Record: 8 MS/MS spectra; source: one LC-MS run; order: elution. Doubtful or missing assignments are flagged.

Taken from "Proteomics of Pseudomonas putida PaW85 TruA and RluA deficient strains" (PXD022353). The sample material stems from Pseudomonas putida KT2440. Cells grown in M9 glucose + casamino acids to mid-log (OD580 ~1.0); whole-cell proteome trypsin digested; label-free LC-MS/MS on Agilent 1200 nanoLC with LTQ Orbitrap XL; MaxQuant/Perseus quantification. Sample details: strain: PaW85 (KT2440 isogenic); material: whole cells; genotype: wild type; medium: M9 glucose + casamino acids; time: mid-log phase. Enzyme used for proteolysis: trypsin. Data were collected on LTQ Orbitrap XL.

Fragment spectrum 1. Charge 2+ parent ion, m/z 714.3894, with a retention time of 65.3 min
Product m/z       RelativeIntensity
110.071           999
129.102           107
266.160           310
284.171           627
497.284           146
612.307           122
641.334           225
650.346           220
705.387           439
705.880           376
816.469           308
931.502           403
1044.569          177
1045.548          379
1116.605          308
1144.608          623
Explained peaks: [(284.171, "y2 +HK"), (497.284, "y4 +NV"), (612.307, "y5 +N(deam)"), (816.469, "b7"), (931.502, "b8 +N(deam)"), (1045.548, "b9 +N"), (1144.608, "b10 +V"), (641.334, "b11^2+ +H"), (129.102, "y1-H2O"), (266.160, "y2-H2O"), (1116.605, "a10"), (705.387, "precursor-H2O^2+"), (705.880, "precursor-NH3^2+"), (110.071, "Imm-H")]
Hits:
1. RQLAYAIN(deam)NVHK: 90%
Theoretical neutral mass: 1426.7681 Da
Precursor error: -2.7 ppm
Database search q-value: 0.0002
Species: Pseudomonas putida

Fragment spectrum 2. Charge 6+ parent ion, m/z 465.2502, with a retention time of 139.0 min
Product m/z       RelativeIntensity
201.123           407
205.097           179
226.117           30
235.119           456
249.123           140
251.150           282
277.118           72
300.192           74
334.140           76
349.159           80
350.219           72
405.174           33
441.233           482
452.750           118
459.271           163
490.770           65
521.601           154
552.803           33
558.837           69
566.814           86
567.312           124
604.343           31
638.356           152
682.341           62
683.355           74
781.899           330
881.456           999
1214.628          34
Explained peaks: [(459.271, "y4"), (683.355, "y6 +SH"), (881.456, "y8 +PT"), (441.233, "y8^2+"), (490.770, "y9^2+ +V"), (1214.628, "y11 +PH"), (781.899, "y14^2+ +PHN"), (521.601, "y14^3+"), (205.097, "b2 +GF"), (334.140, "b3 +E"), (405.174, "b4 +A"), (201.123, "int(SL)"), (235.119, "int(HP)"), (249.123, "int(FE-CO)"), (251.150, "int(IH)"), (277.118, "int(FE)"), (300.192, "int(VSL)"), (349.159, "int(PHN)"), (350.219, "int(VIH)"), (682.341, "int(PHNPHV)")]
Hits:
1. GFEALGVSLVIHPHNPHVPTSHANVR isolated at M+1: 90%
Theoretical neutral mass: 2784.4572 Da
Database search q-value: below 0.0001
Species: Pseudomonas putida

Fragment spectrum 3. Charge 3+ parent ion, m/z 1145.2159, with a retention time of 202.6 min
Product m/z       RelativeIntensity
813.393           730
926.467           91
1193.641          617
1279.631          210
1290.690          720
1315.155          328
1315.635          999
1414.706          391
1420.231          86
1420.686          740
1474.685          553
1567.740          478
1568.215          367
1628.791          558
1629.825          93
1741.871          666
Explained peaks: [(813.393, "y7"), (926.467, "y8 +I"), (1315.635, "y11 +NQF"), (1414.706, "y12 +V"), (1315.155, "y23^2+"), (1474.685, "y26^2+ +GFD"), (1567.740, "y28^2+ +DA")]
Hits:
1. NALDAGFDGVELHC(cam)AN(deam)GYLVNQFISAHTNQR isolated at M+1: 40%
2. NALDAGFDGVELHC(cam)ANGYLVNQFISAHTNQR isolated at M+2: 20%
Deamidation and a 13C precursor both add about 1 Da.

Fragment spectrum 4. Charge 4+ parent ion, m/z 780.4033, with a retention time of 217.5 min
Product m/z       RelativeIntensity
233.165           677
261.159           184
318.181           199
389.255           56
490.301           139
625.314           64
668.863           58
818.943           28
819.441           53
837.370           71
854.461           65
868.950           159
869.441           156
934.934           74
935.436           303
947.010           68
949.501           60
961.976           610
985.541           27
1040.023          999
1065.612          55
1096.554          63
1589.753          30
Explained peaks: [(1065.612, "y9"), (818.943, "y14^2+"), (854.461, "y15^2+ +A"), (947.010, "y17^2+ +GQ"), (625.314, "b5"), (949.501, "b9"), (1096.554, "b10 +F"), (819.441, "y14^2+ M+1")]
Hits:
1. VM(ox)IHQPLGGFQ(deam)GQATDIEIHAQEILNIK isolated at M+1: 45%
2. VM(ox)IHQPLGGFQGQATDIEIHAQEILNIK isolated at M+2: 30%
3. VM(ox)IHQPLGGFQGQ(deam)ATDIEIHAQEILNIK isolated at M+1: 5%
4. VM(ox)IHQPLGGFQGQATDIEIHAQEILN(deam)IK isolated at M+1: 5%
Deamidation and a 13C precursor both add about 1 Da.
Species: Pseudomonas putida

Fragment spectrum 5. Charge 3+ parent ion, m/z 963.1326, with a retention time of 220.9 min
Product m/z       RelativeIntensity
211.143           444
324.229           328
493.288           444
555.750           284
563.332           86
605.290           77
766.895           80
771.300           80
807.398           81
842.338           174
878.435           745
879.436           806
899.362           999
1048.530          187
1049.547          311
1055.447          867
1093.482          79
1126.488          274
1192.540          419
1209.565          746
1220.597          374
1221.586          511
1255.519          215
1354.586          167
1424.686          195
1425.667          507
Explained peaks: [(771.300, "y6"), (842.338, "y7 +A"), (899.362, "y8 +G"), (1055.447, "y10 +GV"), (1126.488, "y11 +A"), (1255.519, "y12 +E"), (1354.586, "y13 +V"), (555.750, "b10^2+"), (1209.565, "b11 +V"), (605.290, "b11^2+"), (766.895, "b14^2+ +PLL"), (1093.482, "b10-NH3"), (1192.540, "b11-NH3"), (1049.547, "b21-H2O^2+"), (211.143, "int(PL)"), (324.229, "int(PLL)")]
Hits:
1. QHMSQAAQLDVPLLVEAGVGANWDEAH isolated at M+1: 90%
Theoretical neutral mass: 2885.3766 Da
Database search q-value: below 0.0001
Species: Pseudomonas putida

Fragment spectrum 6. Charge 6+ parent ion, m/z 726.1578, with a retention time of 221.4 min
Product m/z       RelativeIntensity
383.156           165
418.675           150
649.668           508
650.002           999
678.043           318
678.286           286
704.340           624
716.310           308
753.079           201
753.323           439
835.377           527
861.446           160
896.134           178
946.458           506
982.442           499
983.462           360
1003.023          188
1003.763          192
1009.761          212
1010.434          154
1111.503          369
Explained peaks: [(704.340, "y6"), (835.377, "y7 +M"), (982.442, "y8 +F"), (1111.503, "y9 +E"), (383.156, "b7^2+"), (418.675, "b8^2+ +A"), (1009.761, "b28^3+")]
Hits:
1. HNFDGGHAVFELADGGHHDHMVN(deam)VDTSEVIEFMDAEIEK isolated at M+2: 45%
2. HNFDGGHAVFELADGGHHDHMVNVDTSEVIEFMDAEIEK isolated at M+3: 10%
Deamidation and a 13C precursor both add about 1 Da.

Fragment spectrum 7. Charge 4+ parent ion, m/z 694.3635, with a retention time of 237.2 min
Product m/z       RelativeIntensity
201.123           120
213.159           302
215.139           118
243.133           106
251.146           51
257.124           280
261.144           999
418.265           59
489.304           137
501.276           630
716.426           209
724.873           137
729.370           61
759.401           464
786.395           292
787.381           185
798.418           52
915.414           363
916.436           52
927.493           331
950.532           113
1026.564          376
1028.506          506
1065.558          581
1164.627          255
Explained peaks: [(418.265, "y4"), (489.304, "y5 +A"), (716.426, "y7 +NL"), (950.532, "y9 +SF"), (1065.558, "y10 +D"), (1164.627, "y11 +V"), (201.123, "y4-NH3^2+")]
Hits:
1. QAPDFTVPAVLGN(deam)GEIVDSFNLASAIK: 30%
2. QAPDFTVPAVLGNGEIVDSFNLASAIK isolated at M+1: 25%
Deamidation and a 13C precursor both add about 1 Da.

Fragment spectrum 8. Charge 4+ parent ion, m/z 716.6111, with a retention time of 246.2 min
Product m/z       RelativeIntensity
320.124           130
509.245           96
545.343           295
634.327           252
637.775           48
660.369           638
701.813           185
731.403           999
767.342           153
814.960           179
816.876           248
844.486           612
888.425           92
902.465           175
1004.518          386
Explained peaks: [(545.343, "y5"), (660.369, "y6 +D"), (731.403, "y7 +A"), (844.486, "y8 +L"), (1004.518, "y9 +C(cam)"), (701.813, "b13^2+"), (767.342, "b14^2+ +M"), (816.876, "b15^2+ +V")]
Hits:
1. LASSPAELC(cam)RDSDMVLLC(cam)LADTAVVR isolated at M+1: 85%
Theoretical neutral mass: 2861.4085 Da
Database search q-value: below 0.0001
Species: Pseudomonas putida